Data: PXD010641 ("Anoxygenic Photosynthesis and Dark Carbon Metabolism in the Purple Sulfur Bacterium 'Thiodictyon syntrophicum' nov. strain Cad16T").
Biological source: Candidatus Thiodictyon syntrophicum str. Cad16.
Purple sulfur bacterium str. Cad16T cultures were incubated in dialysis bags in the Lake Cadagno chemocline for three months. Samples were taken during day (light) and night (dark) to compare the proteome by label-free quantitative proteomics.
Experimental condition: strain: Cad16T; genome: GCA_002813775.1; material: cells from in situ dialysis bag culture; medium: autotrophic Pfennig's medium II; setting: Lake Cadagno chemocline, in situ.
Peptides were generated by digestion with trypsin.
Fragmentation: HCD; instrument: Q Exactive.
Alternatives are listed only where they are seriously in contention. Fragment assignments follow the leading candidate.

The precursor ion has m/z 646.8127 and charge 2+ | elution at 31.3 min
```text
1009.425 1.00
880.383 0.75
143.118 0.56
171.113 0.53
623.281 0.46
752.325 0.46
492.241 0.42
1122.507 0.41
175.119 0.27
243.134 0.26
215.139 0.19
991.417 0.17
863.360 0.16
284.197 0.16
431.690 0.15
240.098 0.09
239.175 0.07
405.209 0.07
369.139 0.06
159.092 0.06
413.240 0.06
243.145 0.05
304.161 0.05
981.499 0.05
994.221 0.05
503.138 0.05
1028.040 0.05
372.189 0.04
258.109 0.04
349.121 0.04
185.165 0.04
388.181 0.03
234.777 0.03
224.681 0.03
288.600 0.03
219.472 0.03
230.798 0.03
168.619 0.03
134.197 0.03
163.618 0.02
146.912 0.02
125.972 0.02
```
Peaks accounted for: y1 (175.12); y2 (304.16); y3 (405.21); y4 (492.24); y5 (623.28); y6 (752.33); y7 (880.38); y8 (1009.43); y9 (1122.51); b2 (171.11); b3 (284.20); b4 (413.24); y3-NH3 (388.18); y7-NH3 (863.36); y7-H2O^2 (431.69); y8-H2O (991.42); a2 (143.12); int(IE-CO) (215.14); int(EQ-H2O) (240.10); int(IE) (243.13); int(EQ) (258.11)
Leading candidate: AVIEQEMSTER (0.99)
Calculated monoisotopic mass: 1291.6078 Da; Precursor error: +2.3 ppm; Bonds covered: 9 of 10; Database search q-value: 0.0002; Protein's organism: Candidatus Thiodictyon; Observed mass: 1291.611 Da; Order not fixed by the main ion series: A1-V2